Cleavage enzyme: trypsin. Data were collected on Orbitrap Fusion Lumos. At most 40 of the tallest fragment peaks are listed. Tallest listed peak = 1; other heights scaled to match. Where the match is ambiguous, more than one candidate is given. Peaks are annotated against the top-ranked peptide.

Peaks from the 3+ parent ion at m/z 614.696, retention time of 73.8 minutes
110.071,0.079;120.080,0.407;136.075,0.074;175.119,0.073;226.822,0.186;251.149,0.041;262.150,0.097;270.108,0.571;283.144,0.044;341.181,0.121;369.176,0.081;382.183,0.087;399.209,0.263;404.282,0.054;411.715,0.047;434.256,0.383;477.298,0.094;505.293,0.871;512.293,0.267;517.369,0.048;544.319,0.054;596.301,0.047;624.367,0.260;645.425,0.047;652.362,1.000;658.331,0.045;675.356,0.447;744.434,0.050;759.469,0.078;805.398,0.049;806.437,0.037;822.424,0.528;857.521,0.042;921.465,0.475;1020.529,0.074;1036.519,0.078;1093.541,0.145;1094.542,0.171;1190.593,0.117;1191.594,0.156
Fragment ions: y_1 +R = 175.12, y_6 = 544.32, y_8 +SL = 744.43, y_9 +L = 857.52, b_1 +[TMTpro]-V = 404.28, b_2 +I = 517.37, b_3 +Q = 645.43, b_4 +N = 759.47
Interpretation: [TMTpro]-VIQNPELSLAGGAIR [0.90]
Cleavages seen: 8 of 14
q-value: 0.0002
Probably mixed in: [TMTpro]-EAFPGDVFYLHSR (3+, m/z 614.66): y_2 = 262.15, y_3 = 399.21, b_2 = 505.29, y_4 = 512.29, b_3 = 652.36, y_5 = 675.36, b_5 = 806.44, y_6 = 822.42, b_6 = 921.47, b_7 = 1020.53, y_8 = 1036.52, y_9 = 1093.54, y_10 = 1190.59